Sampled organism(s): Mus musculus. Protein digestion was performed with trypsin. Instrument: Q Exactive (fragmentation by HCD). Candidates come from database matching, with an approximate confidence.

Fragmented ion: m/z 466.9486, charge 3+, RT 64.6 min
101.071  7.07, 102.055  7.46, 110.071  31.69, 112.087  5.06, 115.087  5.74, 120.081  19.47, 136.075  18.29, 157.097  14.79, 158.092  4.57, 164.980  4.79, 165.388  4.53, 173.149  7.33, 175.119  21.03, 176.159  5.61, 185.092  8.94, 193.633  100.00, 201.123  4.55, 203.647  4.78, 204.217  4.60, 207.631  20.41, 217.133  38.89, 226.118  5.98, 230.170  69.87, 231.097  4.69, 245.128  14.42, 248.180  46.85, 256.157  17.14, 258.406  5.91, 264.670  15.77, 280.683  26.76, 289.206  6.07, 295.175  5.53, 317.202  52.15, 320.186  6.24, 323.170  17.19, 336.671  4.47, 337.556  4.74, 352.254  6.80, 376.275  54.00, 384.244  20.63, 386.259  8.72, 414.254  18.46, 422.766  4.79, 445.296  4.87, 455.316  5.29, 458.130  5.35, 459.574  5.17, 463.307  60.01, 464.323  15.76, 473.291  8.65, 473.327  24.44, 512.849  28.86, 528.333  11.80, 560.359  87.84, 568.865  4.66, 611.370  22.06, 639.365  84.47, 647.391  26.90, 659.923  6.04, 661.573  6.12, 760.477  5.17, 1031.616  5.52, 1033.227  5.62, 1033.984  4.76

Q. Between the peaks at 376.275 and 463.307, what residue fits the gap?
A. Observed 87.032, residue mass 87.032, matched to serine (S).

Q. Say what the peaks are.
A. {"376.275": "y1+ +K(tmt)", "463.307": "y2+ +S", "560.359": "y3+ +P", "280.683": "y3++", "647.391": "y4+ +S", "760.477": "y5+ +I", "317.202": "b1+ +(tmt)-S", "414.254": "b2+ +P", "639.365": "b4+ +PQ", "445.296": "y2-H2O+", "289.206": "a1+", "386.259": "a2+", "611.370": "a4+", "323.170": "PPQ internal", "101.071": "imm(Q)", "230.170": "tag ion"}

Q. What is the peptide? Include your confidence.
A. (tmt)-SPPQISPSK(tmt) (confidence 0.99)

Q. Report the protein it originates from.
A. BCAS3 microtubule associated cell migration factor (Bcas3, Q8CCN5), residues 565 to 573.

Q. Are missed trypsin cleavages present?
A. None present.

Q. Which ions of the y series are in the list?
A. y1, y2, y3, y4 and y5.